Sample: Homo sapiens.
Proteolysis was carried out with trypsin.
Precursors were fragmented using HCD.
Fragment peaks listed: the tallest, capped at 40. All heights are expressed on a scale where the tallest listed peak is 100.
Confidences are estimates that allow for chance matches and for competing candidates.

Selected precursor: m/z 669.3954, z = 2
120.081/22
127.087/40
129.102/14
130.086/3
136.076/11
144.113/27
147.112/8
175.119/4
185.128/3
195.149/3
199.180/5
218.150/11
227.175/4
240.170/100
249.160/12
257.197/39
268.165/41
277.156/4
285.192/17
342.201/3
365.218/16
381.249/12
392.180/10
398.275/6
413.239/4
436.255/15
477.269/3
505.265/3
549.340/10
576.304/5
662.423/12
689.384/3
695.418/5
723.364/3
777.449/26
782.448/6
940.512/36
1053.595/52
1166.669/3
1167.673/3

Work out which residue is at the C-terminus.
K = lysine.

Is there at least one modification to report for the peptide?
Yes. To be listed: carbamylation on the N-terminus.

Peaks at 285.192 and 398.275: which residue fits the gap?
The interval measures 113.083 and matches leucine or isoleucine (L/I), residue mass 113.084.

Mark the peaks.
mz,ion
147.112,y1 +K
218.150,y2 +A
365.218,y3 +F
436.255,y4 +A
549.340,y5 +L
662.423,y6 +I
777.449,y7 +D
940.512,y8 +Y
1053.595,y9 +L
285.192,b2 +(+43.01)-KI
398.275,b3 +L
129.102,y1-H2O
130.086,y1-NH3
268.165,b2-NH3
381.249,b3-NH3
144.113,a1
257.197,a2
185.128,internal LA
199.180,internal IL-CO
227.175,internal IL
249.160,internal LY-CO
277.156,internal LY
342.201,internal DIL
392.180,internal LYD
413.239,internal DILA
505.265,internal ILYD
120.081,imm F
136.076,imm Y

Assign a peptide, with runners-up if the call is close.
(+43.01)-KILYDILAFAK
Assignment confidence: high
Lower-ranked matches: none close

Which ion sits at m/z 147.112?
What appears at m/z 147.112 is y1, namely the last residue (K), charge 1+.

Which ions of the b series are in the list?
b2 and b3.

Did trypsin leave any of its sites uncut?
Uncut after K1; total 1.